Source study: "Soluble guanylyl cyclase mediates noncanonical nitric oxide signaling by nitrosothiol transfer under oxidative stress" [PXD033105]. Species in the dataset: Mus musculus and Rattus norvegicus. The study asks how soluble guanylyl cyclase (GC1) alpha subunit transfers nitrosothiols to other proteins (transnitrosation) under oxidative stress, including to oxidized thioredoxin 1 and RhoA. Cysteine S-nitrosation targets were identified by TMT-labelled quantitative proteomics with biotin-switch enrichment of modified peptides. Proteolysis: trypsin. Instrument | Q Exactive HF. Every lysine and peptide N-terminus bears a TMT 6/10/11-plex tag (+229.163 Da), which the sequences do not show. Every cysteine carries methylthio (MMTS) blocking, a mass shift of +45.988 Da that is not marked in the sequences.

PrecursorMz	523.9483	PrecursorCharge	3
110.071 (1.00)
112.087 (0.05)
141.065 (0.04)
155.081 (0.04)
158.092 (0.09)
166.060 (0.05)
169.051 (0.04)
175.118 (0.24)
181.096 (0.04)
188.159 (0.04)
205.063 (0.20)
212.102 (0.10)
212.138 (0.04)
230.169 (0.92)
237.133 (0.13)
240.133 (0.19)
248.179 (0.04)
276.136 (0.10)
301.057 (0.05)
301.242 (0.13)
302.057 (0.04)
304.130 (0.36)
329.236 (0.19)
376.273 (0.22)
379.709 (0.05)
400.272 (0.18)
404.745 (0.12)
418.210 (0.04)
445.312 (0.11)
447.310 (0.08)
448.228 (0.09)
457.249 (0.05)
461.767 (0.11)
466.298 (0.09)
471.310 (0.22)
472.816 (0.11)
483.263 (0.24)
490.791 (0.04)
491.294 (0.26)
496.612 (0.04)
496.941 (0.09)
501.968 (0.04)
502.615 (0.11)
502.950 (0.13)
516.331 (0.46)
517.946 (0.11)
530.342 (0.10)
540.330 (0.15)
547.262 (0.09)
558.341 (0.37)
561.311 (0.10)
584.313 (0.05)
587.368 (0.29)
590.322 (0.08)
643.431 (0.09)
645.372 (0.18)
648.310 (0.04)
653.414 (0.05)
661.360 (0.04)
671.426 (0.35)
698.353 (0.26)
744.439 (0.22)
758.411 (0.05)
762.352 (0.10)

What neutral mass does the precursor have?
Neutral mass: 1568.823 Da; formula: (m/z − 1.00728) × 3.

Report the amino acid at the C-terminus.
Arginine, i.e. R.

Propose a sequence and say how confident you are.
VAASLHNTPM(+15.99)GAR - 99%

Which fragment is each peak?
y1+ 175.118; y5+ 547.262; y6+ 648.310; y7+ 762.352; b1+ 329.236; b2+ 400.272; b3+ 471.310; b4+ 558.341; b5+ 671.426; b6++ 404.745; b7++ 461.767; y1-NH3+ 158.092; y5-CH4SO+ 483.263; y6-CH4SO+ 584.313; y7-CH4SO+ 698.353; b4-H2O+ 540.330; b5-H2O+ 653.414; a1+ 301.242; a5+ 643.431; prec-CH4SO+++ 502.615; prec-H2O+++ 517.946; imm H 110.071; imm R-NH3 112.087; intact tag 230.169; prec-CH4SO+++ isotope 502.950

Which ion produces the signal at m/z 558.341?
m/z 558.341 corresponds to b4+, i.e. the first 4 residues (VAAS), charge 1+.

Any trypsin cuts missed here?
It has none.

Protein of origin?
Activator of basal transcription 1 (Abt1, Q9QYL7, Mus musculus), residues 124 to 136 (shared; other genes: 1).